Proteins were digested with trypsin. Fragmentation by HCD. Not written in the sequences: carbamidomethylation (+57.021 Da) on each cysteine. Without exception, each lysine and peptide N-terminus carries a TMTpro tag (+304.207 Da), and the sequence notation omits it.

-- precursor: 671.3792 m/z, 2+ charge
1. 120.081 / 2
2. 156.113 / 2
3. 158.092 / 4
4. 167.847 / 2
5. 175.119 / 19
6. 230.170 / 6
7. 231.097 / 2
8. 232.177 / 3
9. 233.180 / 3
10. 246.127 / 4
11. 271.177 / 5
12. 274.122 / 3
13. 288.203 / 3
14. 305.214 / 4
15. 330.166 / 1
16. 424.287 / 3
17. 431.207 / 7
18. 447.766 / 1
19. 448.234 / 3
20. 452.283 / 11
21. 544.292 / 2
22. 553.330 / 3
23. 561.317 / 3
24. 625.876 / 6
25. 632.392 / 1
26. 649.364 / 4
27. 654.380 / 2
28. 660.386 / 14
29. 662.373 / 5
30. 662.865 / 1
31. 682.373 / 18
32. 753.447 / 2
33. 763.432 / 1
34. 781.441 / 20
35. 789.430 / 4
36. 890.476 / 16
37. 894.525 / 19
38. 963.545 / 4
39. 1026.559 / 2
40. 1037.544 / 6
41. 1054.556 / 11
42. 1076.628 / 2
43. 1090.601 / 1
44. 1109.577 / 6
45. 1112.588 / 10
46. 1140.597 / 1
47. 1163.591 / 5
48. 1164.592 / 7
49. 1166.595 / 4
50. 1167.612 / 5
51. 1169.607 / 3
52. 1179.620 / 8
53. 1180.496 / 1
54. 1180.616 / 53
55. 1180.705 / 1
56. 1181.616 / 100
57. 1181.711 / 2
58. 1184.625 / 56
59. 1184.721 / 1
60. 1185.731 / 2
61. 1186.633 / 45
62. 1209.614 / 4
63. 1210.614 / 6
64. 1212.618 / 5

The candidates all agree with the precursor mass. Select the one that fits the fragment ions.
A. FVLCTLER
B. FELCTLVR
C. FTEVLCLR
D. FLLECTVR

Option C, FTEVLCLR. b and y ions that find a matching peak: 3 for A, 3 for B, 13 for C and 3 for D.

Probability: 0.99
What each peak is:
175.12: y1
288.20: y2
448.23: y3
561.32: y4
660.39: y5
789.43: y6
890.48: y7
452.28: b1
553.33: b2
682.37: b3
781.44: b4
894.53: b5
1054.56: b6
158.09: y1-NH3
271.18: y2-NH3
431.21: y3-NH3
544.29: y4-NH3
763.43: b4-H2O
424.29: a1
654.38: a3
753.45: a4
1026.56: a6
662.37: parent-H2O++
662.87: parent-NH3++
330.17: internal TEV
120.08: F immonium
305.21: whole tag